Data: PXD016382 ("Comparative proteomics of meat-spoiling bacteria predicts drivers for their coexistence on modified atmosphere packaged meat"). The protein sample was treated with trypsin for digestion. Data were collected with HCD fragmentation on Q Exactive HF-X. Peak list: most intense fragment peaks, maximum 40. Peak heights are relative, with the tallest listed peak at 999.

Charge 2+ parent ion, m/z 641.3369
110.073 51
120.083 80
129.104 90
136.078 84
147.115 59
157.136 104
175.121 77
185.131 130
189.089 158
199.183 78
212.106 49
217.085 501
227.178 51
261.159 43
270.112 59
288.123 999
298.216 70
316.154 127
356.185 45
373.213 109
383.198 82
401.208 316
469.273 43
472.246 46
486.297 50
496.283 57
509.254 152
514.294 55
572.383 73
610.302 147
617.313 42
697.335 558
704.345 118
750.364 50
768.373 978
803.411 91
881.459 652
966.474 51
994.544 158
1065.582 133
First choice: SEALLASTGYNR
Confidence: firm
Modified residues: none
Theoretical neutral mass: 1280.6361 Da
Error: +18.1 ppm
Cleavages seen: 8 of 11
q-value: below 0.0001
Source protein: Glucose-6-phosphate 1-dehydrogenase (zwf, A0A9Q3SY31)
Residues: 133-144
Protein's organism: Leuconostoc gasicomitatum
Stretches of unproven order: S1-E2, G9-N11
Fragment matches:
110.073 51 ?
120.083 80 ?
129.104 90 ?
136.078 84 imm(Y)
147.115 59 ?
157.136 104 AL-CO internal
175.121 77 y(1)
185.131 130 AL internal
189.089 158 a(2)
199.183 78 LL-CO internal
212.106 49 ?
217.085 501 b(2)
227.178 51 LL internal
261.159 43 ?
270.112 59 b(3)-H2O
288.123 999 b(3)
298.216 70 ALL internal
316.154 127 ?
356.185 45 ?
373.213 109 a(4)
383.198 82 b(4)-H2O
401.208 316 b(4)
469.273 43 ?
472.246 46 ?
486.297 50 a(5)
496.283 57 b(5)-H2O
509.254 152 y(4)
514.294 55 b(5)
572.383 73 ?
610.302 147 y(5)
617.313 42 ?
697.335 558 y(6)
704.345 118 ?
750.364 50 y(7)-H2O
768.373 978 y(7)
803.411 91 ?
881.459 652 y(8)
966.474 51 ?
994.544 158 y(9)
1065.582 133 y(10)